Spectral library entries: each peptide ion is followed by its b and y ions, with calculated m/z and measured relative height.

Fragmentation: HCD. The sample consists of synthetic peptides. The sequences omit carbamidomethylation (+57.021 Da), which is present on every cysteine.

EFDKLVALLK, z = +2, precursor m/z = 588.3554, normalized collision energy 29
- 147.113 100 y1
- 260.197 79 y2
- 277.118 9 b2
- 373.281 21 y3
- 392.145 3 b3
- 392.786 15 y7(2+)
- 444.318 44 y4
- 450.300 20 y8(2+)
- 520.240 9 b4
- 523.834 40 y9(2+)
- 543.386 42 y5
- 633.324 22 b5
- 656.471 55 y6
- 732.393 19 b6
- 784.565 25 y7
- 803.430 30 b7
- 899.592 54 y8
- 916.514 59 b8
- 1029.598 29 b9

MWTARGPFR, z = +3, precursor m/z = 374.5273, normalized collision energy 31
- 175.119 16 y1
- 316.685 2 y5(2+)
- 318.127 2 b2
- 322.187 1 y2
- 352.204 6 y6(2+)
- 402.727 70 y7(2+)
- 419.240 2 y3
- 476.262 14 y4
- 495.767 100 y8(2+)

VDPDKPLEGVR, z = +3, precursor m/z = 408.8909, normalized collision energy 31
- 175.119 19 y1
- 215.103 18 b2
- 331.209 16 y3
- 335.698 8 y6(2+)
- 399.745 11 y7(2+)
- 457.259 6 y8(2+)
- 460.251 13 y4
- 505.785 20 y9(2+)
- 563.299 2 y10(2+)
- 573.336 9 y5
- 670.388 100 y6
- 798.483 12 y7
- 913.510 10 y8

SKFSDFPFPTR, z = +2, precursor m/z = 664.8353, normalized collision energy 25
- 175.119 5 y1
- 216.134 72 b2
- 276.167 1 y2
- 363.203 28 b3
- 373.219 21 y3
- 450.235 9 b4
- 520.288 5 y4
- 557.272 3 y9(2+)
- 565.262 34 b5
- 617.341 74 y5
- 621.319 13 y10(2+)
- 712.330 26 b6
- 764.409 56 y6
- 809.383 2 b7
- 879.436 17 y7
- 956.451 7 b8
- 966.468 53 y8
- 1113.536 100 y9
- 1154.552 3 b10

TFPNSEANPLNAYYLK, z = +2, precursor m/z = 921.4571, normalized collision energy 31
- 147.113 12 y1
- 249.123 11 b2
- 260.197 15 y2
- 423.260 20 y3
- 586.324 16 y4
- 657.361 13 y5
- 771.404 16 y6
- 797.399 55 y14(2+)
- 870.933 3 y15(2+)
- 884.488 7 y7
- 981.540 100 y8
- 1095.583 32 y9
- 1166.620 30 y10
- 1295.663 10 y11
- 1382.695 20 y12
- 1496.738 7 y13
- 1593.791 8 y14

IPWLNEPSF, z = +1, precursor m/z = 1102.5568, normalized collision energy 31
- 211.144 30 b2
- 253.118 12 y2
- 350.171 66 y3
- 397.223 100 b3
- 510.307 24 b4
- 624.350 25 b5
- 753.393 88 b6
- 989.473 15 y8

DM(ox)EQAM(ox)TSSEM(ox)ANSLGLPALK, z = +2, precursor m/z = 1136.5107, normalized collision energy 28
- 147.113 3 y1
- 260.197 6 y2
- 263.070 9 b2
- 331.234 2 y3
- 392.112 9 b3
- 428.287 100 y4
- 520.171 11 b4
- 541.371 6 y5
- 591.208 19 b5
- 598.392 28 y6
- 711.476 8 y7
- 738.243 9 b6
- 798.508 9 y8
- 839.291 7 b7
- 912.551 8 y9
- 926.323 2 b8
- 940.958 3 y18(2+)
- 983.588 7 y10
- 1005.480 2 y19(2+)
- 1130.624 8 y11
- 1259.666 5 y12
- 1289.433 1 b11
- 1346.698 7 y13
- 1433.730 8 y14
- 1534.778 3 y15

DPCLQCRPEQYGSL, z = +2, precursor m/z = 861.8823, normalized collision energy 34
- 132.102 20 y1
- 213.087 34 b2
- 219.134 29 y2
- 373.118 100 b3
- 439.219 5 y4
- 486.202 21 b4
- 567.277 7 y5
- 614.260 8 b5
- 930.392 11 b7
- 949.474 20 y8
- 1109.504 34 y9
- 1156.487 8 b9
- 1237.563 39 y10
- 1284.546 11 b10
- 1350.647 16 y11

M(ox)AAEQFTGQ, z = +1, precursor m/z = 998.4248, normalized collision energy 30
- 147.076 32 y1
- 204.098 42 y2
- 219.080 100 b2
- 290.117 85 b3
- 305.146 41 y3
- 419.159 76 b4
- 452.214 33 y4
- 547.218 72 b5
- 580.273 27 y5
- 694.286 48 b6

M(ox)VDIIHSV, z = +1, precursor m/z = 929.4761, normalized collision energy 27
- 247.111 7 b2
- 342.177 100 y3
- 362.138 13 b3
- 455.261 24 y4
- 475.222 41 b4
- 568.345 10 y5
- 588.306 25 b5
- 683.372 14 y6
- 725.365 68 b6
- 812.397 36 b7

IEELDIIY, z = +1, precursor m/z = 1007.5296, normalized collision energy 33
- 243.134 52 b2
- 295.165 4 y2
- 372.177 69 b3
- 485.261 20 b4
- 600.288 100 b5
- 713.372 22 b6
- 826.456 2 b7

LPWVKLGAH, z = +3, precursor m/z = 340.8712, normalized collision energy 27
- 156.077 56 y1
- 199.113 4 y4(2+)
- 211.144 5 b2
- 227.114 7 y2
- 263.161 2 y5(2+)
- 284.135 82 y3
- 312.697 7 b5(2+)
- 397.223 45 b3
- 405.735 36 y7(2+)
- 454.261 100 y8(2+)
- 496.292 2 b4
- 525.314 41 y5
- 624.387 65 b5
- 810.462 29 y7